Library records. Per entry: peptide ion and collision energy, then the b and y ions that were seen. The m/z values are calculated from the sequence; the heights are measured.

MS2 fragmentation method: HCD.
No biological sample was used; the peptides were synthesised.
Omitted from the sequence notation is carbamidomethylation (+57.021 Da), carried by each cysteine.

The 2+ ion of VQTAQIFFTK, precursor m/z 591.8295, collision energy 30
147.113, 37 [y1]
228.134, 61 [b2]
248.160, 13 [y2]
329.182, 10 [b3]
392.224, 22 [y6++]
395.229, 13 [y3]
542.295, 40 [y9++]
542.297, 40 [y4]
655.381, 17 [y5]
783.440, 14 [y6]
854.477, 23 [y7]
955.525, 100 [y8]

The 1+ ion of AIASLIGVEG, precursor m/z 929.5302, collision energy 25
185.128, 3 [b2]
205.082, 4 [y2]
256.166, 5 [b3]
304.150, 2 [y3]
343.198, 23 [b4]
361.172, 3 [y4]
456.282, 100 [b5]
474.256, 34 [y5]
569.366, 53 [b6]
587.340, 8 [y6]
626.387, 42 [b7]
674.372, 5 [y7]
725.456, 40 [b8]
745.409, 2 [y8]
854.498, 15 [b9]

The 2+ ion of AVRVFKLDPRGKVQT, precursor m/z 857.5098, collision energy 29
327.214, 2 [b3]
684.417, 3 [b12++]
785.463, 100 [y7]
797.981, 1 [b14++]
929.557, 93 [b8]
1141.669, 1 [y10]
1288.737, 1 [y11]
1387.806, 2 [y12]

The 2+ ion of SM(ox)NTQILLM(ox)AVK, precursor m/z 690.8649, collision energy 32
147.113, 49 [y1]
235.075, 100 [b2]
246.181, 24 [y2]
317.218, 43 [y3]
349.118, 32 [b3]
450.165, 32 [b4]
464.254, 55 [y4]
577.338, 61 [y5]
578.224, 11 [b5]
690.422, 100 [y6]
691.308, 10 [b6]
803.506, 57 [y7]
931.565, 32 [y8]
1032.612, 24 [y9]
1146.655, 39 [y10]

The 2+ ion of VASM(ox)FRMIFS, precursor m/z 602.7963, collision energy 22
106.050, 18 [y1]
171.113, 27 [b2]
253.118, 100 [y2]
420.199, 11 [b7++]
476.741, 58 [b8++]
517.744, 28 [y8++]
550.275, 66 [b9++]
553.262, 10 [y9++]
800.412, 11 [y6]
839.390, 15 [b7]
947.448, 7 [y7]
952.474, 100 [b8]
1034.480, 36 [y8]
1099.543, 8 [b9]
1105.517, 13 [y9]

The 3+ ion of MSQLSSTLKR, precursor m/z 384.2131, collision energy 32
152.111, 1 [y2++]
175.119, 38 [y1]
208.653, 1 [y3++]
219.080, 7 [b2]
259.176, 4 [y4++]
302.692, 9 [y5++]
303.214, 13 [y2]
346.208, 19 [y6++]
347.138, 1 [b3]
402.751, 11 [y7++]
416.298, 16 [y3]
466.780, 1 [y8++]
510.296, 5 [y9++]
517.346, 20 [y4]
604.378, 37 [y5]
691.410, 100 [y6]
804.494, 59 [y7]